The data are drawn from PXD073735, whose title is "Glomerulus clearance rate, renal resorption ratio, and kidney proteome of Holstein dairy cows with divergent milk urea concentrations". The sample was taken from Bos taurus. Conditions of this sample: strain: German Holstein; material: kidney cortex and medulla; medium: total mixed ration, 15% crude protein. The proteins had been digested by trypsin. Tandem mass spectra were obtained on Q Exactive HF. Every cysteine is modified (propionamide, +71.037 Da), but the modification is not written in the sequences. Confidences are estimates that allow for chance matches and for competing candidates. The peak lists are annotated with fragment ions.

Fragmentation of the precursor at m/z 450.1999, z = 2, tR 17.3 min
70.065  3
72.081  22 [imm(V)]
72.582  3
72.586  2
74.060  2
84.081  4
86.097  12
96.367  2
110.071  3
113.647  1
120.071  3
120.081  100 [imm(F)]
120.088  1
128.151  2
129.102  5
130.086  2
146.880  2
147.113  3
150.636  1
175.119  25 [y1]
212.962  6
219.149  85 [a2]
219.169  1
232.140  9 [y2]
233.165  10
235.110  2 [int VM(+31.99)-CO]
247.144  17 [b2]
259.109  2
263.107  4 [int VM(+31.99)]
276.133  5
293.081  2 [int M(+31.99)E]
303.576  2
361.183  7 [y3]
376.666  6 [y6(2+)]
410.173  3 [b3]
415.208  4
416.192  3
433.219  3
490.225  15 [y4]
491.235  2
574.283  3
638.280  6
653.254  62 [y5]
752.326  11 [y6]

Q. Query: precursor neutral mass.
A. The calculation (m/z − 1.00728) × 2 returns 898.385 Da.

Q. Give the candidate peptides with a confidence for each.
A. FVM(+31.99)EEGR - very likely

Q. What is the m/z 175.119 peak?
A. Identity of m/z 175.119: y1 - the last residue (R), charge 1+.